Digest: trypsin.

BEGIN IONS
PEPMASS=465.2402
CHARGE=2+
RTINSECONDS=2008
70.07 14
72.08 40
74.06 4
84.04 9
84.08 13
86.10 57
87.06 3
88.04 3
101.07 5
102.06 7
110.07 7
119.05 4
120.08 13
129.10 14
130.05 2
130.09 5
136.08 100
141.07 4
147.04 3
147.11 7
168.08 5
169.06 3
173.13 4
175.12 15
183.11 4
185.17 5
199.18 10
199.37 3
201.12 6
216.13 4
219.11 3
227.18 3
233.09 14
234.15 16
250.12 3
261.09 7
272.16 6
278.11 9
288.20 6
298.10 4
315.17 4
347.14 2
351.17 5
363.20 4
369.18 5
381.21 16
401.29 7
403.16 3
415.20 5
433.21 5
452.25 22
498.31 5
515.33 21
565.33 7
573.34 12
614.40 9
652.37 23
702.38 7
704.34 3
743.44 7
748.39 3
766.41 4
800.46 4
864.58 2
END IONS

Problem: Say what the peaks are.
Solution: y1 +K 147.11, y2 +S 234.15, y3 +F 381.21, y4 +A 452.25, y5 +I 565.33, y6 +S 652.37, y7 +N 766.41, b2 +YN 278.11, y1-H2O 129.10, y1-NH3 130.09, y2-H2O 216.13, y3-H2O 363.20, b2-NH3 261.09, b3-H2O 347.14, a2 250.12, internal SI-CO 173.13, internal SI-H2O 183.11, internal SI 201.12, internal AF 219.11, internal SIA 272.16, internal NSI 315.17, immonium K-NH3 84.08, immonium L/I 86.10, immonium N 87.06, immonium F 120.08, immonium Y 136.08

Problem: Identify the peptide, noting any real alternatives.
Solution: YNSIAFSK
Reliability: 99%
Probable co-eluting peptide: QGEVNLIR [z=2] - y1 175.12, y2 288.20, y3 401.29, y4 515.33, y5 614.40, y6 743.44, y7 800.46